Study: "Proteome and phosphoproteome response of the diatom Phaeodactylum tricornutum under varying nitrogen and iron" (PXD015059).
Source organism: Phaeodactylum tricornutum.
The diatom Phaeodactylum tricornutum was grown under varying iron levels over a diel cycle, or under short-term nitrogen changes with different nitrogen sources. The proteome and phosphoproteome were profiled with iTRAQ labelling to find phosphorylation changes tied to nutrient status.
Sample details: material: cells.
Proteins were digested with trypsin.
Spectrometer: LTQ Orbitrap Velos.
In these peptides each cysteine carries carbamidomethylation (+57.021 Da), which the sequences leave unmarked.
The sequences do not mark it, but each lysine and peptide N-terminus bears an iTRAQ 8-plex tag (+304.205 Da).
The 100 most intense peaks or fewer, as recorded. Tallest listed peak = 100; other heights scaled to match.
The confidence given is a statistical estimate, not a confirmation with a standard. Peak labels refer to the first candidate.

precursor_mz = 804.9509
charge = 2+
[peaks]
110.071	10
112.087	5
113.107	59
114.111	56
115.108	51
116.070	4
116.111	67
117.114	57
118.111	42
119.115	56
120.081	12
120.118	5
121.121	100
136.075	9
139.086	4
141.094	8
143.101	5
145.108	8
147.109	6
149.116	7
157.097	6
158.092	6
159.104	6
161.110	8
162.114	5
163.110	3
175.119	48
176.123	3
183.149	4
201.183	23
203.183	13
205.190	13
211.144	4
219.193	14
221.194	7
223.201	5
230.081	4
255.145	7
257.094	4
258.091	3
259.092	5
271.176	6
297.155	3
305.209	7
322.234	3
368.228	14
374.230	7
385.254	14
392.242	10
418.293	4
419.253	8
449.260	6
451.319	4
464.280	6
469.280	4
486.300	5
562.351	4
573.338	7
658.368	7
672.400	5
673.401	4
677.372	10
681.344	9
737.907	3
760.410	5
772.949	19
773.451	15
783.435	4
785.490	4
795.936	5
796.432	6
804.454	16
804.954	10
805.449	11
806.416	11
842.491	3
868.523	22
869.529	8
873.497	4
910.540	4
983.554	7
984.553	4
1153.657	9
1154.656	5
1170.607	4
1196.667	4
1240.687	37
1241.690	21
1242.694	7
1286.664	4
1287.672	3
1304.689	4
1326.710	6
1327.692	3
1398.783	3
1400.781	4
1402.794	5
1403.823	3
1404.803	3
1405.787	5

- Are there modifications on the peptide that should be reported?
  Yes. What should be reported: oxidation on M5.

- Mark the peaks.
  175.119 y1 +R, 385.254 y3 +PL, 486.300 y4 +T, 573.338 y5 +S, 672.400 y6 +V, 785.490 y7 +L, 392.242 b1 +S, 449.260 b2 +G, 562.351 b3 +L, 677.372 b4 +D, 158.092 y1-NH3, 271.176 y2-NH3, 368.228 y3-NH3, 469.280 y4-NH3, 868.523 y8-CH4SO, 1153.657 y11-CH4SO, 760.410 b5-CH4SO, 873.497 b6-CH4SO, 772.949 parent-CH4SO++, 795.936 parent-H2O++, 112.087 immonium R-NH3, 305.209 tag ion, 113.107 tag reporter, 114.111 tag reporter, 115.108 tag reporter, 116.111 tag reporter, 117.114 tag reporter, 118.111 tag reporter, 119.115 tag reporter, 120.118 tag reporter, 121.121 tag reporter, 176.123 y1 isotope, 673.401 y6 isotope, 773.451 parent-CH4SO++ isotope, 796.432 parent-H2O++ isotope, 869.529 y8-CH4SO isotope, 1154.656 y11-CH4SO isotope

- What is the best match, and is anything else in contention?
  SGLDM[Oxidation]LVSTPLR, 0.99